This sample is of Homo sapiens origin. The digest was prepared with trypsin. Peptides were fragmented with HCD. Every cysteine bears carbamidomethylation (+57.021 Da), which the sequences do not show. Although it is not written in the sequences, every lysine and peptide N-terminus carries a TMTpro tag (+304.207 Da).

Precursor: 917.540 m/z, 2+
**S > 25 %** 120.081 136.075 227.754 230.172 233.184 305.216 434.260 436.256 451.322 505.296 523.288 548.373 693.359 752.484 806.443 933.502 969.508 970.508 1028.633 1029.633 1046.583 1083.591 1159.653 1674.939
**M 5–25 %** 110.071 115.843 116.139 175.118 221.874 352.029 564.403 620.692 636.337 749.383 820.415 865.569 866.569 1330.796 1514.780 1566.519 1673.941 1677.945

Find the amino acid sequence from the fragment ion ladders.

The precursor ion at m/z 917.540 carries charge 2+, so its neutral mass is 1833.065 Da.

We read the y series from the C-terminus, starting from water plus a proton (19.018):
y1 451.322: +432.304 = K(+304.21)
y2 564.403: +113.081 = L/I
y4 752.484: +188.081 = perhaps G + M, or S + T (order unknown)
y5 865.569: +113.085 = L/I
y6 1028.633: +163.064 = Y
From the last y ion to the whole peptide (MH+): 805.44 = unidentified residues

We read the b series from the N-terminus, starting from a proton (1.007):
b1 434.260: +433.253 = E with the terminal +304.21
b2 505.296: +71.036 = A
b3 636.337: +131.041 = M
b4 693.359: +57.022 = G
b5 806.443: +113.084 = L/I
b6 969.508: +163.065 = Y

These singly charged ions give only part of the sequence: EAMGLYL[188.081]LK. I and L are not distinguished.

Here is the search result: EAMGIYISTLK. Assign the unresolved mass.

The gap of 188.081 is ST, calculated 188.080.
Whole peptide: calculated 1833.057 Da, measured 1833.065.

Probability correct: 0.99
Peak labels: 451.322: y1+, 564.403: y2+, 752.484: y4+, 865.569: y5+, 1028.633: y6+, 434.260: b1+, 505.296: b2+, 636.337: b3+, 693.359: b4+, 806.443: b5+, 969.508: b6+, 136.075: Imm-Y, 305.216: whole tag, 1029.633: y6+ isotope